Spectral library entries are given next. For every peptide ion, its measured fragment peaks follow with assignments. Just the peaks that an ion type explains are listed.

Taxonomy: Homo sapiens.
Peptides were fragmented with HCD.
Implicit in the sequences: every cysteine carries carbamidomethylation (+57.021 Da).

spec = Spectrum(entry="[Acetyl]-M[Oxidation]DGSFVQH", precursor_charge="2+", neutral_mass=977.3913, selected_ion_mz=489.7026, peak_list=[(190.053, 999, "b1"), (789.352, 523, "y7"), (156.077, 256, "y1"), (267.108, 190, "y2-NH3"), (674.325, 151, "y6"), (162.058, 139, "a1"), (530.272, 119, "y4"), (284.135, 102, "y2"), (771.342, 102, "y7-H2O"), (383.204, 101, "y3"), (110.072, 92, "immonium H"), (266.125, 87, "y2-H2O"), (617.305, 74, "y5"), (305.080, 72, "b2"), (431.123, 39, "b4-H2O"), (362.101, 39, "b3"), (407.156, 33, "internal DGSF"), (120.081, 32, "immonium F"), (260.088, 31, "internal DGS"), (241.082, 29, "b2-CH4SO"), (656.315, 25, "y6-H2O"), (457.703, 25, "precursor-CH4SO^2"), (449.134, 23, "b4"), (242.077, 21, "internal DGS-H2O"), (274.119, 20, "internal GSF-H2O"), (532.200, 19, "b5-CH4SO"), (391.199, 19, "internal GSFV"), (298.104, 19, "b3-CH4SO"), (578.189, 19, "b5-H2O"), (375.203, 17, "internal FVQ"), (287.070, 17, "b2-H2O"), (228.134, 14, "internal VQ"), (247.144, 13, "internal FV"), (631.271, 13, "b6-CH4SO"), (292.131, 12, "internal GSF"), (385.134, 11, "b4-CH4SO"), (344.090, 10, "b3-H2O")])
Certainty: near certain, 99%

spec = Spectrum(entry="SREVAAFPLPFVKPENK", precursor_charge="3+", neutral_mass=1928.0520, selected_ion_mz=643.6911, peak_list=[(761.395, 999, "b7"), (958.536, 612, "y8"), (120.081, 428, "immonium F"), (479.772, 425, "y8^2"), (487.251, 330, "y4"), (614.326, 328, "b6"), (971.532, 283, "b9"), (129.103, 156, "y1-H2O"), (245.129, 155, "internal FP"), (943.537, 154, "a9"), (183.150, 145, "internal PL-CO"), (429.727, 124, "b8^2"), (733.400, 117, "a7"), (381.201, 115, "b7^2"), (217.134, 113, "internal FP-CO"), (147.113, 105, "y1"), (714.418, 100, "y6"), (261.156, 99, "y2"), (344.197, 93, "internal PFV"), (861.485, 80, "y7"), (211.144, 75, "internal PL"), (130.087, 56, "y1-NH3"), (586.329, 51, "a6"), (941.517, 47, "y8-NH3"), (228.170, 47, "internal VK"), (143.118, 43, "internal VA-CO"), (543.287, 36, "b5"), (469.242, 33, "y4-H2O"), (584.842, 33, "y10^2"), (1071.617, 32, "y9"), (307.667, 31, "b6^2"), (470.229, 31, "y4-NH3"), (244.130, 26, "y4^2"), (171.113, 25, "internal VA"), (431.244, 23, "y7^2"), (227.104, 22, "internal PE"), (940.532, 22, "y8-H2O"), (341.146, 21, "internal PEN"), (471.260, 21, "y8-NH3^2"), (372.192, 19, "y3-H2O")])
Certainty: near certain, 99%

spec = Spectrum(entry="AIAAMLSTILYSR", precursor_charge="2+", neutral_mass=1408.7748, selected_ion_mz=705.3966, peak_list=[(839.461, 999, "y7"), (952.554, 674, "y8"), (157.134, 633, "a2"), (185.129, 565, "b2"), (256.166, 558, "b3"), (1083.577, 508, "y9"), (1225.665, 433, "y11"), (136.076, 382, "immonium Y"), (752.425, 307, "y6"), (327.202, 302, "b4"), (1155.621, 269, "y10+i"), (1154.618, 267, "y10"), (458.242, 255, "b5"), (175.119, 252, "y1"), (538.299, 241, "y4"), (425.214, 218, "y3"), (274.120, 214, "internal AAM"), (651.381, 108, "y5"), (173.128, 95, "internal LS-CO"), (262.150, 83, "y2"), (387.204, 68, "internal IAAM"), (1137.612, 66, "y10-NH3"), (115.087, 48, "internal AA-CO"), (143.081, 46, "internal AA"), (201.123, 41, "internal LS")])
Certainty: near certain, 99%

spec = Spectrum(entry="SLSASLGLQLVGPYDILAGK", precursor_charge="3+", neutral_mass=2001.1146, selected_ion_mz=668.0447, peak_list=[(933.503, 999, "y9"), (173.128, 844, "a2"), (876.479, 398, "y8"), (201.123, 378, "b2"), (1032.577, 364, "y10"), (136.075, 288, "immonium Y"), (129.102, 212, "y1-H2O"), (438.745, 211, "y8^2"), (388.254, 184, "y4"), (857.472, 146, "b9"), (275.171, 124, "y3"), (299.171, 124, "internal GLQ"), (779.423, 123, "y7"), (147.113, 117, "y1"), (341.181, 115, "b4-H2O"), (242.150, 104, "internal LQ"), (204.134, 72, "y2"), (598.319, 70, "b7-H2O"), (467.258, 66, "y9^2"), (770.440, 65, "y15-NH3^2"), (376.152, 64, "internal PYD"), (130.086, 57, "y1-NH3"), (155.082, 56, "internal GP"), (171.112, 52, "internal LG"), (433.168, 50, "internal GPYD"), (501.337, 49, "y5"), (412.257, 49, "internal LGLQ"), (952.546, 44, "b10-H2O"), (199.180, 44, "internal IL-CO"), (127.086, 44, "internal GP-CO"), (227.176, 42, "internal IL"), (229.117, 42, "internal DI"), (341.219, 40, "internal QLV"), (270.144, 38, "b3-H2O"), (428.209, 35, "b5-H2O"), (143.118, 34, "internal LG-CO"), (359.194, 33, "b4"), (258.144, 32, "y3-NH3")])
Certainty: near certain, 99%